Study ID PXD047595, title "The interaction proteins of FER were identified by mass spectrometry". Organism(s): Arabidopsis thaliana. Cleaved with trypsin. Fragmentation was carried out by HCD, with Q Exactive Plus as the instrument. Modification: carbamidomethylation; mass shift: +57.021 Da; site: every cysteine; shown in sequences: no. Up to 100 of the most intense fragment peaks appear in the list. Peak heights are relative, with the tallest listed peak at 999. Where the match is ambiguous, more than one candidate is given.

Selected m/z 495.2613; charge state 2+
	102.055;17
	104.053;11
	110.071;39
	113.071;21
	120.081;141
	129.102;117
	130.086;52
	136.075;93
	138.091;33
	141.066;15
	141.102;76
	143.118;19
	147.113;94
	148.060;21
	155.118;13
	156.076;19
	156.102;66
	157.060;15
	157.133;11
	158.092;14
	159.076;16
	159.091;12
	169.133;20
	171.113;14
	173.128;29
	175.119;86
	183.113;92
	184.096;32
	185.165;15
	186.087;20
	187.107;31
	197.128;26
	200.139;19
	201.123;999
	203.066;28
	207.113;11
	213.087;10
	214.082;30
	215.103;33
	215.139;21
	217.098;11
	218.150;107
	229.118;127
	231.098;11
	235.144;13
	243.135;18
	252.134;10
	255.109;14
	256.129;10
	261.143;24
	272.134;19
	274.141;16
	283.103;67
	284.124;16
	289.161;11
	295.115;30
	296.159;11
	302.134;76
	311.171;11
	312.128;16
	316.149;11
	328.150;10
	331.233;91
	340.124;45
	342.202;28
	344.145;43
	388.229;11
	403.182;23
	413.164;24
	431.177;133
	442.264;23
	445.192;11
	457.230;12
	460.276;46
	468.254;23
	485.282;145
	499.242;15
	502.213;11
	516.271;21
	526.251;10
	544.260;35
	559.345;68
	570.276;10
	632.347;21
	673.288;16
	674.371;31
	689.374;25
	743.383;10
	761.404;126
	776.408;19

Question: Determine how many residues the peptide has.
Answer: Residue count: 9.

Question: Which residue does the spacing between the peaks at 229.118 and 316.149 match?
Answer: The match is serine (S): gap 87.031, residue mass 87.032.

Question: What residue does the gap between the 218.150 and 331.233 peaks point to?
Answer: Gap of 113.083 observed, consistent with residue mass 113.084 for leucine or isoleucine (L/I).

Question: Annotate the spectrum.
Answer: 147.11 y1 | 218.15 y2 | 331.23 y3 | 460.28 y4 | 559.35 y5 | 674.37 y6 | 761.40 y7 | 229.12 b2 | 316.15 b3 | 431.18 b4 | 129.10 y1-H2O | 130.09 y1-NH3 | 200.14 y2-H2O | 442.26 y4-H2O | 413.16 b4-H2O | 201.12 a2 | 403.18 a4 | 187.11 internal DV-CO | 203.07 internal SD | 215.10 internal DV | 215.14 internal EL-CO | 243.14 internal EL | 284.12 internal SDV-H2O | 302.13 internal SDV | 342.20 internal VEL | 344.15 internal DVE | 457.23 internal DVEL | 102.06 imm E

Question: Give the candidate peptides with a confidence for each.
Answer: DLSDVELAK
Probability: 99%

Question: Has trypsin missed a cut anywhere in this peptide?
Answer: There are none.